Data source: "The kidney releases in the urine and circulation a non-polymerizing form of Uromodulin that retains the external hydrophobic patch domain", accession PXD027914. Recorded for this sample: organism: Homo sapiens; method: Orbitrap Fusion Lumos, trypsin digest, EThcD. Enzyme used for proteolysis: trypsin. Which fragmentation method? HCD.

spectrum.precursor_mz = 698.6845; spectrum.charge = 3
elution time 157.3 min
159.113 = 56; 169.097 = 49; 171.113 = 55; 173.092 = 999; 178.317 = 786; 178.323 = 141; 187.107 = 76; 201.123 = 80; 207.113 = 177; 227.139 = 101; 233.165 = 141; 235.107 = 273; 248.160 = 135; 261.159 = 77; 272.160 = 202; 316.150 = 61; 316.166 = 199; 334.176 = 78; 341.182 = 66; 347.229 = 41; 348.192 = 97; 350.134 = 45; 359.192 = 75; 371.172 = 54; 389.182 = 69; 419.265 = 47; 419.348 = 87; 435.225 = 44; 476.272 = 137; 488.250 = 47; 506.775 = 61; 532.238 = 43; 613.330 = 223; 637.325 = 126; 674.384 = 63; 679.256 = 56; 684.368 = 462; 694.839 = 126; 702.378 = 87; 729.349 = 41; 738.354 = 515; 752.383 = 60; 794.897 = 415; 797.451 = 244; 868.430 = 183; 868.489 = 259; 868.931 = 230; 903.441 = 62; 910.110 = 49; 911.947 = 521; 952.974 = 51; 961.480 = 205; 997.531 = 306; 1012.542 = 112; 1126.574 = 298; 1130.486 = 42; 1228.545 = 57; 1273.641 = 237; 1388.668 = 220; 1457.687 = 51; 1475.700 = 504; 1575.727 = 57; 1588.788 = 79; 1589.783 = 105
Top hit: TAVSFISDFEEAIAHEVTK - 99%
Mods: none; Chemical formula: C94H144N22O32; Calculated mass: 2093.0317 Da; Bonds covered: 16 of 18; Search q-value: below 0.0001
Matched peaks:
159.113 = 56 <VS-CO internal>; 169.097 = 49 <VS-H2O internal>; 171.113 = 55 <AV internal>; 173.092 = 999 <b2>; 178.317 = 786 <?>; 178.323 = 141 <?>; 187.107 = 76 <VS internal>; 201.123 = 80 <IS internal>; 207.113 = 177 <SF-CO internal>; 227.139 = 101 <?>; 233.165 = 141 <FI-CO internal>; 235.107 = 273 <SF internal>; 248.160 = 135 <y2>; 261.159 = 77 <FI internal>; 272.160 = 202 <b3>; 316.150 = 61 <ISD internal>; 316.166 = 199 <?>; 334.176 = 78 <y6-NH3++>; 341.182 = 66 <b4-H2O>; 347.229 = 41 <y3>; 348.192 = 97 <SFI internal>; 350.134 = 45 <SDF internal>; 359.192 = 75 <b4>; 371.172 = 54 <?>; 389.182 = 69 <?>; 419.265 = 47 <?>; 419.348 = 87 <?>; 435.225 = 44 <SFIS internal>; 476.272 = 137 <y4>; 488.250 = 47 <b5-H2O>; 506.775 = 61 <?>; 532.238 = 43 <?>; 613.330 = 223 <y5>; 637.325 = 126 <y11++>; 674.384 = 63 <?>; 679.256 = 56 <?>; 684.368 = 462 <y6>; 694.839 = 126 <y12++>; 702.378 = 87 <?>; 729.349 = 41 <y13-H2O++>; 738.354 = 515 <y13++>; 752.383 = 60 <?>; 794.897 = 415 <y14++>; 797.451 = 244 <y7>; 868.430 = 183 <y15++>; 868.489 = 259 <y8>; 868.931 = 230 <y15++ isotope>; 903.441 = 62 <y16-NH3++>; 910.110 = 49 <?>; 911.947 = 521 <y16++>; 952.974 = 51 <y17-NH3++>; 961.480 = 205 <y17++>; 997.531 = 306 <y9>; 1012.542 = 112 <?>; 1126.574 = 298 <y10>; 1130.486 = 42 <?>; 1228.545 = 57 <?>; 1273.641 = 237 <y11>; 1388.668 = 220 <y12>; 1457.687 = 51 <y13-H2O>; 1475.700 = 504 <y13>; 1575.727 = 57 <?>; 1588.788 = 79 <y14>; 1589.783 = 105 <y14 isotope>